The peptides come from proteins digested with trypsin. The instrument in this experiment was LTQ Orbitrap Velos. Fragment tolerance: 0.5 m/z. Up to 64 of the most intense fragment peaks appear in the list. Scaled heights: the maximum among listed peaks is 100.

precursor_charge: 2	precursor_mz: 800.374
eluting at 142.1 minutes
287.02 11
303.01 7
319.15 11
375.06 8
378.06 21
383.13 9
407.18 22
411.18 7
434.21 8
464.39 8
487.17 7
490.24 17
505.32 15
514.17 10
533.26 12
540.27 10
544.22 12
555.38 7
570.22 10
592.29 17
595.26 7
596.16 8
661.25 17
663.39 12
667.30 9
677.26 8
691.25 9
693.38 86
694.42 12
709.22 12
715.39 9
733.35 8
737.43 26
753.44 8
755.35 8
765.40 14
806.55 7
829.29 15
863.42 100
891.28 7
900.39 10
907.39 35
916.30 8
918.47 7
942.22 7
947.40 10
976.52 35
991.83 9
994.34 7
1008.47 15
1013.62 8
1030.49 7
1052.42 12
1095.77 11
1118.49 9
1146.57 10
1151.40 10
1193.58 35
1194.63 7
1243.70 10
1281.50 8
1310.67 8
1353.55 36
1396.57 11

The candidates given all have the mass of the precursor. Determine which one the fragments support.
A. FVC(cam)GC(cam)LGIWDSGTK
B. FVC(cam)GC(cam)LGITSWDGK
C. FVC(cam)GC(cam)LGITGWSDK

Option: B; peptide: FVC(cam)GC(cam)LGITSWDGK. Matched b and y ions per candidate: 11 for A, 18 for B and 13 for C.

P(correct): 99%
Fragment assignments: [(863.42, "y8"), (693.38, "y6"), (1353.55, "y12"), (907.39, "b8"), (976.52, "y9"), (1193.58, "y11"), (737.43, "b6"), (407.18, "b3"), (592.29, "y5"), (505.32, "y4"), (1008.47, "b9"), (694.42, "y6 M+1"), (1396.57, "b12"), (319.15, "y3"), (1118.49, "y10-H2O"), (677.26, "y12²⁺"), (1281.50, "b11"), (596.16, "a5"), (464.39, "b4"), (806.55, "y7"), (1194.63, "y11 M+1"), (487.17, "y4-H2O")]